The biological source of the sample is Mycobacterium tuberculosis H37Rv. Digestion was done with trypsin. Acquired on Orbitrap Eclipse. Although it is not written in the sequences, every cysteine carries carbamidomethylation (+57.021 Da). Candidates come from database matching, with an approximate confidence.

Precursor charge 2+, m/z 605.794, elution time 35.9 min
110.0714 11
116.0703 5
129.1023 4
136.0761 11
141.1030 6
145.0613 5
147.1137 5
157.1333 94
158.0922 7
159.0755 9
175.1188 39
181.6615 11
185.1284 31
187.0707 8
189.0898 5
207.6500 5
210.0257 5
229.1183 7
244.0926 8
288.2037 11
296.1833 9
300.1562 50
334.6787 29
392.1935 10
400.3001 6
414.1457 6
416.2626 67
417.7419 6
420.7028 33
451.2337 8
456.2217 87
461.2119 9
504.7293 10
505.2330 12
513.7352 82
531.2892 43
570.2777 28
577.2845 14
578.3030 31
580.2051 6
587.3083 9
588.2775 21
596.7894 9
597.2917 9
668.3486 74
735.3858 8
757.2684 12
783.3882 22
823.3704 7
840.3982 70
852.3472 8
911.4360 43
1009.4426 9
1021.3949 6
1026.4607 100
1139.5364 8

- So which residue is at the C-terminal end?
  R = arginine.

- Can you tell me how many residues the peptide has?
  It has 12 residues.

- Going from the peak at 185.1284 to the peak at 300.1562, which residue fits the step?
  The gap is 115.0278, which matches aspartate (D), residue mass 115.0269.

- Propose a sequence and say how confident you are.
  ALDAGDHDGALR [very strong]

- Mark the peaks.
  y_10 at 1026.4607, a_2 at 157.1333, y_9^2 at 456.2217, y_10^2 at 513.7352, y_6 at 668.3486, y_8 at 840.3982, y_4 at 416.2626, b_3 at 300.1562, y_5 at 531.2892, y_9 at 911.4360, y_1 at 175.1188, y_8^2 at 420.7028, b_2 at 185.1284, y_6^2 at 334.6787, y_11^2 at 570.2777, y_10-H2O^2 isotope at 505.2330, y_2 at 288.2037, imm H at 110.0714, y_7^2 at 392.1935, y_10-H2O^2 at 504.7293, prec-H2O^2 isotope at 597.2917, y_10-NH3 at 1009.4426, prec-H2O^2 at 596.7894, int DA-CO at 159.0755, int DA at 187.0707, int DAG at 244.0926, y_11 at 1139.5364, b_9 at 852.3472, int LD at 229.1183, y_1-NH3 at 158.0922, y_8-NH3 at 823.3704

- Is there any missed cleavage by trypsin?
  Missed cleavages: none.

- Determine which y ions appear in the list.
  y1, y2, y4, y5, y6, y7, y8, y9, y10 and y11.

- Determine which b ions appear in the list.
  b2, b3 and b9.

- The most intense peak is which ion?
  The peak at m/z 1026.4607 comes from y_10, that is, the last 10 residues (DAGDHDGALR), charge 1+.